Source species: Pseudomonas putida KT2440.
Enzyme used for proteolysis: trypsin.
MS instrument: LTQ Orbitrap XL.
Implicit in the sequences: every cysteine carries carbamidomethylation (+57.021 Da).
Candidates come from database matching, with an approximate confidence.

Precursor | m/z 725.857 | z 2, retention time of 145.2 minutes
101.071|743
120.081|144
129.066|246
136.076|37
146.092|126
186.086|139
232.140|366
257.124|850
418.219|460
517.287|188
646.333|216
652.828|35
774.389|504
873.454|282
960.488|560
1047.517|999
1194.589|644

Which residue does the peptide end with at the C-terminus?
Arginine, R.

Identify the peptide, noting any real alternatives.
AGQFSSVQEVWGR [0.99]

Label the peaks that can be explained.
* 101.071 = a2
* 120.081 = imm(F)
* 129.066 = b2
* 186.086 = int(GQ)
* 232.140 = y2
* 257.124 = b3
* 418.219 = y3
* 517.287 = y4
* 646.333 = y5
* 652.828 = y11-H2O²⁺
* 774.389 = y6
* 873.454 = y7
* 960.488 = y8
* 1047.517 = y9
* 1194.589 = y10

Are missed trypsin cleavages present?
No missed sites.

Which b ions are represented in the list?
b2 and b3.

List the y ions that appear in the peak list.
y2, y3, y4, y5, y6, y7, y8, y9 and y10.